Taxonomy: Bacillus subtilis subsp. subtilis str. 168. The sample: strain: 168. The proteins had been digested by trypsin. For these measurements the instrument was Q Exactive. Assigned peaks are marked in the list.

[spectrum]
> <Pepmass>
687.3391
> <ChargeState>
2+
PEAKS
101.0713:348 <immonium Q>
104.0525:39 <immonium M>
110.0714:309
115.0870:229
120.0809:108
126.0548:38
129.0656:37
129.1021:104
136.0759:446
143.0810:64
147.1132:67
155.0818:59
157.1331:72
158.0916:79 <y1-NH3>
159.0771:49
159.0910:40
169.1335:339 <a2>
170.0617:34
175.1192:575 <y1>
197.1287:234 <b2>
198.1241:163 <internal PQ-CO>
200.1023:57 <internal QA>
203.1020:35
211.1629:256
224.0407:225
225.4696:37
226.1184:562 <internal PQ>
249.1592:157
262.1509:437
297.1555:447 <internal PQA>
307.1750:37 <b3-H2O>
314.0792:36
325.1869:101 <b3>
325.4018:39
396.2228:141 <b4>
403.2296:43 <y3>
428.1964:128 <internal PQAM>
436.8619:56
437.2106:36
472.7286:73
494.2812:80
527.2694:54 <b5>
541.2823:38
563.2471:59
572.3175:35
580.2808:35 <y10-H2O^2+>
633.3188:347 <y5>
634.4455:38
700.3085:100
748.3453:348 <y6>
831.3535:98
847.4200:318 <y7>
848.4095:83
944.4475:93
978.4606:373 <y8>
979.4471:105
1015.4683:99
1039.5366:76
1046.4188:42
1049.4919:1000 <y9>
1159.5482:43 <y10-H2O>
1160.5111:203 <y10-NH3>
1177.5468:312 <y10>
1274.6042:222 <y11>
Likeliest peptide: VPQAMVDTELDR
Confidence: secure, 99%
Mods: none
Intensity explained: 62%
Bond coverage: 9 of 11
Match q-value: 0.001
Protein match: Trigger factor (tig, P80698)
Residues: 304-315
Organism: Bacillus subtilis
Measured neutral mass: 1372.664 Da
Specificity: one end was not made by the enzyme